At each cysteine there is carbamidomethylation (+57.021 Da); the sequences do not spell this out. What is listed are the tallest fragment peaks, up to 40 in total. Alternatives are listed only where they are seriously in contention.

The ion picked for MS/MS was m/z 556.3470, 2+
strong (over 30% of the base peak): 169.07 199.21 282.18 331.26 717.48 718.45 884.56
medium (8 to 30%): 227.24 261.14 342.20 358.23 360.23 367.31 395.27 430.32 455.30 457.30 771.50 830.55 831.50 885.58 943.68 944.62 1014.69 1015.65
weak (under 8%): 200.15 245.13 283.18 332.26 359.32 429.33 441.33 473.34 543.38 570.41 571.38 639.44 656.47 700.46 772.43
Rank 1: PAIIPFLVNK
P(correct): 99%
Modified residues: none | Molecular formula: C55H90N12O12 | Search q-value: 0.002 | Specificity: one end was not made by the enzyme | Order taken from the database: P5-F6, N9-K10
Labelled peaks: 169.07 b2 | 261.14 y2 | 282.18 b3 | 342.20 y3-18 | 360.23 y3 | 367.31 a4 | 395.27 b4 | 455.30 y4-18 | 473.34 y4 | 639.44 b6 | 700.46 y6-17 | 717.48 y6 | 718.45 y6 M+1 | 830.55 y7 | 831.50 y7 M+1 | 943.68 y8 | 944.62 y8 M+1 | 1014.69 y9 | 1015.65 y9 M+1

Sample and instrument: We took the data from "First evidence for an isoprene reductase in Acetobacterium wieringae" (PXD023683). The sample: organism: enrichment culture (Acetobacterium wieringae and Comamonas sp.); material: cells; medium: H2/bicarbonate minimal medium; treatment: isoprene; time: 10 days. Protease for the digest: trypsin. The peptide ions were fragmented by HCD; the mass spectrometer was Orbitrap Fusion Lumos. The fragment scans are low resolution (about ±0.5 m/z).